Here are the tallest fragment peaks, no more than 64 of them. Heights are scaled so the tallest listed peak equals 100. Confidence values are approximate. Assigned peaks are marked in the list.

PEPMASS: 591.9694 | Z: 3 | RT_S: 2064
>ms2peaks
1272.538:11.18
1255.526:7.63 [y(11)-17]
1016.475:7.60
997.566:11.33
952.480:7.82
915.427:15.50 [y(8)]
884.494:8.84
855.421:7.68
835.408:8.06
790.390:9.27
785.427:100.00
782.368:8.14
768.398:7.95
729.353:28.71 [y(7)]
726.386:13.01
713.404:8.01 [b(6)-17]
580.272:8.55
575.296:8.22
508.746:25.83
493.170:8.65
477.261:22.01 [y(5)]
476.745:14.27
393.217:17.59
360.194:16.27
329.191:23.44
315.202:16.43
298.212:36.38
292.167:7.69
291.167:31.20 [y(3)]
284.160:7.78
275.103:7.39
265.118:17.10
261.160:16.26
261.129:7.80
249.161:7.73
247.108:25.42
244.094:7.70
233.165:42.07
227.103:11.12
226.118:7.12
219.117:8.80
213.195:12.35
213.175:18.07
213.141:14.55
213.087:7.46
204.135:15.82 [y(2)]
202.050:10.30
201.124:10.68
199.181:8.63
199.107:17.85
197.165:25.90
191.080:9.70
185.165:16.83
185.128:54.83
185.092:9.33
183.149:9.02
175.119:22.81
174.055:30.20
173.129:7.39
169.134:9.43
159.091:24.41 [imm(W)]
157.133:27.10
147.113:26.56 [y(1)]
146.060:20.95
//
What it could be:
#1 KIFINNEWHDSVSGK (99%)
Elemental formula: C80H120N22O24
Calculated monoisotopic mass: 1772.8846 Da
Error: +1.0 ppm
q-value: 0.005
Source protein: Aldehyde dehydrogenase 1A1 (ALDH1A1, P00352)
Location: 22-36
Specificity: one end was not made by the enzyme
Residues whose order the peaks leave open: K1-E7, H9-D10, S11-V12

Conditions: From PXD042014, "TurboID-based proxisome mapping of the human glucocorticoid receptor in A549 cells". Source species: Homo sapiens. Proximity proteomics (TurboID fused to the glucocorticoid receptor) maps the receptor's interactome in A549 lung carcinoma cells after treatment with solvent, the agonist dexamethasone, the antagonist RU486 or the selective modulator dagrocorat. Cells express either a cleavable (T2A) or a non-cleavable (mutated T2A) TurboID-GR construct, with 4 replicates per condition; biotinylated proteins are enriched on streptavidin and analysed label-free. Sample conditions: strain: A549; material: cells; extract: streptavidin pull-down of biotinylated proteins. Enzymatic digestion was performed using trypsin. The mass spectrometer used was Q Exactive HF, with HCD as the fragmentation method.